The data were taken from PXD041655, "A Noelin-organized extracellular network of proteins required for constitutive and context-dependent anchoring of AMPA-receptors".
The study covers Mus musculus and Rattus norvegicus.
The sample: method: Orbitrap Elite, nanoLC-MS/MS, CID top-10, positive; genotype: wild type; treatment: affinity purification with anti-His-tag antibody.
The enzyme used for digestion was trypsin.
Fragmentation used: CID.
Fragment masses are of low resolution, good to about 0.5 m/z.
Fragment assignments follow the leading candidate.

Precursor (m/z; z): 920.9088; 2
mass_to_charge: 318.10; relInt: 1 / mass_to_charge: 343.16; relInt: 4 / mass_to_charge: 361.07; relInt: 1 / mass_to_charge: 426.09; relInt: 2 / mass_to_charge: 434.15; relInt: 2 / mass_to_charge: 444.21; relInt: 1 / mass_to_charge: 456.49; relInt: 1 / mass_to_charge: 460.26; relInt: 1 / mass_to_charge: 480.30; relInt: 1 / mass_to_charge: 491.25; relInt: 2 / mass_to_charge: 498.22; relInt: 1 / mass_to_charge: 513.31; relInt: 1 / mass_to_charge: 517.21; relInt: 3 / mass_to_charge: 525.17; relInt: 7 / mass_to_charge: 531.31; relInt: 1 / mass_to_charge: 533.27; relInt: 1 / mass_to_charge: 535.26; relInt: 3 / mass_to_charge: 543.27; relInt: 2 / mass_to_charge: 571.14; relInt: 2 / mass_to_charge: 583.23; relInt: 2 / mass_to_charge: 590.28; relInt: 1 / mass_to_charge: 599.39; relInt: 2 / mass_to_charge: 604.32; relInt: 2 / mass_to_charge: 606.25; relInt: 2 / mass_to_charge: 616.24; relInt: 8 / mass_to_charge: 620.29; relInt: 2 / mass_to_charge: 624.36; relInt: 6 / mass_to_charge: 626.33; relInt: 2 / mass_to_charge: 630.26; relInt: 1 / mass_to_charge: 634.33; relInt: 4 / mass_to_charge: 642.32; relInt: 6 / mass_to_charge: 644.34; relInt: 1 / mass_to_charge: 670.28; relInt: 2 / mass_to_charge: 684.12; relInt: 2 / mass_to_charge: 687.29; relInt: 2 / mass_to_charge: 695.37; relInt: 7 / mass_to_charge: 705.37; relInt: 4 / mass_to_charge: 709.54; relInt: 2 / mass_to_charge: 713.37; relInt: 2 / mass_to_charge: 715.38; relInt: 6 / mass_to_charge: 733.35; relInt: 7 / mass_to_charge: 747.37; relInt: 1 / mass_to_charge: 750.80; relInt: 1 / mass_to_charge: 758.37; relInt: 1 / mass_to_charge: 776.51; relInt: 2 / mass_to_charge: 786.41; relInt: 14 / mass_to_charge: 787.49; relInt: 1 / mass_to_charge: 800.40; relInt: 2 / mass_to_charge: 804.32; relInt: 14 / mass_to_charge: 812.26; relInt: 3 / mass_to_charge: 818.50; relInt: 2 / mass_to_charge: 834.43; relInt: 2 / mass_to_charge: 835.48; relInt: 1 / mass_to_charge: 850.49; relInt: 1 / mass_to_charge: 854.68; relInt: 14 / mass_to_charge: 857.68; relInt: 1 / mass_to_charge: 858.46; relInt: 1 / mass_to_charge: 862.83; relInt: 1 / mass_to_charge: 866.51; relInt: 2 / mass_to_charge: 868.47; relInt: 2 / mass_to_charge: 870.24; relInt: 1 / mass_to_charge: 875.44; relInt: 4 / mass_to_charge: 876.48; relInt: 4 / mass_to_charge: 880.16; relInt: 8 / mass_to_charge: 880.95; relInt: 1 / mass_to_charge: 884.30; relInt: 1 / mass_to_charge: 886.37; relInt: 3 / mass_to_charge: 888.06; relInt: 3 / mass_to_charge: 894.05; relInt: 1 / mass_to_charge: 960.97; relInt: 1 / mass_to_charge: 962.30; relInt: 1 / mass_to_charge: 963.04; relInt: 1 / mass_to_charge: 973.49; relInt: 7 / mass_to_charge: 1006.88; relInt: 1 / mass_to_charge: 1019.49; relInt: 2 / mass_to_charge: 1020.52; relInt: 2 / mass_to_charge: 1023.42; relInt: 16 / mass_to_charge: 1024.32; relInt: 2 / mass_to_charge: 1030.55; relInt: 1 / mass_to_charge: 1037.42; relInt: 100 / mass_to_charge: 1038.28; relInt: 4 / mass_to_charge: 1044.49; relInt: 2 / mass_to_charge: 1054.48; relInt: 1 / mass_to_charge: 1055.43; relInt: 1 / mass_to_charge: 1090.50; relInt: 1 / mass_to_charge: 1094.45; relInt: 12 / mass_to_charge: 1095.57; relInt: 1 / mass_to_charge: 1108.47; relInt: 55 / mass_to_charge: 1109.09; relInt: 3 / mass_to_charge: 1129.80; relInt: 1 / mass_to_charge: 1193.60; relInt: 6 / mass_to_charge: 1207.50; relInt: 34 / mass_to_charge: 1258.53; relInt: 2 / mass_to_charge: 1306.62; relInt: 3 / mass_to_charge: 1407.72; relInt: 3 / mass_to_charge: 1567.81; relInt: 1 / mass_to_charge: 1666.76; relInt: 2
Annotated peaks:
m/z 684.12: y5
m/z 812.26: y6 +Q
m/z 1037.42: y8 +PQ
m/z 1108.47: y9 +A
m/z 1207.50: y10 +V
m/z 1306.62: y11 +V
m/z 1407.72: y12 +T
m/z 434.15: b3 +C(+57.02)IC(+57.02)
m/z 535.26: b4 +T
m/z 634.33: b5 +V
m/z 733.35: b6 +V
m/z 804.32: b7 +A
m/z 1258.53: b11
m/z 1666.76: b14 +M(+15.99)C(+71.04)S
m/z 1019.49: y8-H2O
m/z 695.37: y12-H2O^2
m/z 517.21: b4-H2O
m/z 616.24: b5-H2O
m/z 715.38: b6-H2O
m/z 786.41: b7-H2O
m/z 705.37: a6
m/z 787.49: b7-H2O iso1
m/z 1020.52: y8-H2O iso1
m/z 1038.28: y8 iso1
What it could be:
1) C(+57.02)IC(+57.02)TVVAPQQTM(+15.99)C(+71.04)SR | 0.70
Measured neutral mass: 1839.803 Da